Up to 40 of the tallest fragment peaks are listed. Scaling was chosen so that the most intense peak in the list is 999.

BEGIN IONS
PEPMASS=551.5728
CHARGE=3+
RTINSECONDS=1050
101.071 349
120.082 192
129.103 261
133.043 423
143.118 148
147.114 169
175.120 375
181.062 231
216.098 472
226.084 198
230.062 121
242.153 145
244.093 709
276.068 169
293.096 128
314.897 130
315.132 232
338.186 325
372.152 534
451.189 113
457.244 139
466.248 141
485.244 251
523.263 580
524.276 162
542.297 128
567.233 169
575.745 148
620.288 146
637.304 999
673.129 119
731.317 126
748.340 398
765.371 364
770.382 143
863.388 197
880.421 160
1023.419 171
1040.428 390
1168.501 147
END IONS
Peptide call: NEAGLQC[Carbamidomethyl]DQNGQYR, very strong, 99%
Chemical formula: C65H101N23O26S
Error: -2.6 ppm
Share of listed intensity explained: 74%
Protein match: Thyroglobulin (TG, P01266)
Peak annotations: 101.071 is imm. Q, 133.043 is imm. C(cam), 175.120 is y1, 216.098 is a2, 226.084 is b2-H2O, 242.153 is internal-LQ, 244.093 is b2, 276.068 is internal-C[Carbamidomethyl]D, 315.132 is b3, 338.186 is y2, 372.152 is b4, 457.244 is a5, 466.248 is y3, 485.244 is b5, 523.263 is y4, 575.745 is y9-H2O 2+, 620.288 is y5-NH3, 637.304 is y5, 748.340 is y6-NH3, 765.371 is y6, 1023.419 is y8-NH3, 1040.428 is y8, 1168.501 is y9

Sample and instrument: This one is from Homo sapiens. Proteins were subjected to digestion with trypsin. Frag. method: HCD.